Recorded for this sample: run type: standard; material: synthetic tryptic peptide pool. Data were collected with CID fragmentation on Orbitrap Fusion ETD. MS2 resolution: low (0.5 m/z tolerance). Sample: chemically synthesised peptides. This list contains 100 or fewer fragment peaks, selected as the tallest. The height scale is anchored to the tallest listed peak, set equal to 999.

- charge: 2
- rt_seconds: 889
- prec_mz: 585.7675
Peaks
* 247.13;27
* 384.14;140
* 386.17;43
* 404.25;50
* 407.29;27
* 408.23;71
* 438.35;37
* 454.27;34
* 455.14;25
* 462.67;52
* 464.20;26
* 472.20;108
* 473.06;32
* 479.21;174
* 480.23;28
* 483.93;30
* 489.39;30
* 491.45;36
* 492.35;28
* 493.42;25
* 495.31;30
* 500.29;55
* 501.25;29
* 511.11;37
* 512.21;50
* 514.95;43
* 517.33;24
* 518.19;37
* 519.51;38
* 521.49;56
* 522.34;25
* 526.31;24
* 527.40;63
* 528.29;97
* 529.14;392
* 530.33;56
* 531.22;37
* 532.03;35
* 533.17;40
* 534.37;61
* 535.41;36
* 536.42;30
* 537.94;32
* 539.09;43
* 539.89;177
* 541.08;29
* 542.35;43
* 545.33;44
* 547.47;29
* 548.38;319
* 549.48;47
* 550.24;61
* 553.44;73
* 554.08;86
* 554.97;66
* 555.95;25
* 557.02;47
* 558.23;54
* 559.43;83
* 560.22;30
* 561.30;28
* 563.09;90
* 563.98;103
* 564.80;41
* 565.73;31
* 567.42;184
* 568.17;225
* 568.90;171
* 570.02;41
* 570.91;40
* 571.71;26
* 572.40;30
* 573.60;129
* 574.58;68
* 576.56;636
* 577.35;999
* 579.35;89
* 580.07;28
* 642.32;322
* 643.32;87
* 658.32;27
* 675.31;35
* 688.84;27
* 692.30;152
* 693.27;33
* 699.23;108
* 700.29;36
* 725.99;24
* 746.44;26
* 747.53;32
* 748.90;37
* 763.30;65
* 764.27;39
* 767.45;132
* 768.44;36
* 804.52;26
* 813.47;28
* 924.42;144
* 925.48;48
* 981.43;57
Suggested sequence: GGGHVAYGPQGNG - 0.99
Modified residues: none
Chemical formula: C49H71N17O17
Error: -0.8 ppm
Explained intensity: 37%
Cleavages seen: 6 of 12
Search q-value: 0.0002
Neutral mass: 1169.520 Da
Specificity: one end was not made by the enzyme
Order not shown by the fragments: G1-V5, P9-Q10, G11-N12
Peak identities: 247.13 [y3+]; 408.23 [b5+]; 472.20 [y5+]; 473.06 [y5+ iso1]; 479.21 [b6+]; 480.23 [b6+ iso1]; 512.21 [y6-NH3+]; 529.14 [y6+]; 530.33 [y6+ iso1]; 548.38 [b12++]; 576.56 [precursor-H2O++]; 642.32 [b7+]; 643.32 [b7+ iso1]; 675.31 [y7-NH3+]; 692.30 [y7+]; 693.27 [y7+ iso1]; 699.23 [b8+]; 700.29 [b8+ iso1]; 763.30 [y8+]; 764.27 [y8+ iso1]; 924.42 [b10+]; 925.48 [b10+ iso1]